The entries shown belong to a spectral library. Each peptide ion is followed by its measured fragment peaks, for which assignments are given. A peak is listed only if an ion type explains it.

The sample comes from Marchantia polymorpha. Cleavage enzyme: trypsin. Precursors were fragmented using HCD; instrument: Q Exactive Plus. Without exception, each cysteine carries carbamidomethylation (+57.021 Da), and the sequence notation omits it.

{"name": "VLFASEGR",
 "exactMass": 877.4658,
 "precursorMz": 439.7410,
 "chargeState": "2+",
 "peak_list": [[666.318, 100, "y6"], [185.164, 73, "a2"], [120.080, 42, "immonium F"], [519.250, 35, "y5"], [213.159, 30, "b2"], [175.118, 24, "y1"], [448.214, 19, "y4"], [232.140, 15, "y2"], [102.055, 12, "immonium E"], [112.087, 12, "immonium R-NH3"], [779.397, 11, "y7"], [219.112, 7, "FA internal"], [191.117, 7, "FA-CO internal"], [158.091, 5, "y1-NH3"], [647.332, 5, "b6"], [360.228, 4, "b3"]]}
Assignment confidence: 99%

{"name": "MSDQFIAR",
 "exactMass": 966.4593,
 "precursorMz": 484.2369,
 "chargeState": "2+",
 "peak_list": [[836.423, 100, "y7"], [104.053, 92, "immonium M"], [749.392, 54, "y6"], [506.307, 45, "y4"], [634.367, 40, "y5"], [191.084, 39, "a2"], [175.119, 24, "y1"], [359.239, 23, "y3"], [219.079, 22, "b2"], [246.156, 20, "y2"], [617.340, 15, "y5-NH3"], [101.071, 11, "immonium Q"], [120.081, 8, "immonium F"], [244.092, 7, "DQ internal"], [818.416, 7, "y7-H2O"], [819.399, 6, "y7-NH3"], [331.124, 5, "SDQ internal"], [316.095, 5, "b3-H2O"], [203.065, 4, "SD internal"], [478.194, 4, "SDQF internal"], [334.106, 4, "b3"], [391.160, 4, "DQF internal"], [158.092, 3, "y1-NH3"]]}
Assignment confidence: 99%

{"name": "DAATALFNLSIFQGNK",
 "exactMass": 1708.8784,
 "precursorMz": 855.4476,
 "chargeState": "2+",
 "peak_list": [[1167.609, 100, "y10"], [412.180, 93, "b5-H2O"], [341.144, 65, "b4-H2O"], [793.419, 64, "y7"], [1020.538, 62, "y9"], [593.305, 57, "y5"], [258.108, 48, "b3"], [318.176, 48, "y3"], [1280.690, 48, "y11"], [187.071, 43, "b2"], [430.191, 40, "b5"], [120.080, 33, "immonium F"], [359.156, 31, "b4"], [525.266, 29, "b6-H2O"], [446.234, 29, "y4"], [1351.717, 28, "y12"], [147.112, 27, "y1"], [706.384, 24, "y6"], [129.102, 24, "y1-H2O"], [906.497, 24, "y8"], [429.205, 21, "y4-NH3"], [543.275, 20, "b6"], [157.133, 18, "AL-CO internal"], [173.092, 18, "AT internal"], [159.076, 17, "a2"], [185.127, 17, "AL internal"], [201.122, 16, "LS internal"], [1003.511, 13, "y9-NH3"], [917.461, 13, "b9"], [1150.573, 12, "y10-NH3"], [261.156, 10, "y2"], [1004.494, 10, "b10"], [101.071, 9, "immonium Q"], [804.396, 8, "b8"], [672.330, 8, "b7-H2O"]]}
Assignment confidence: 99%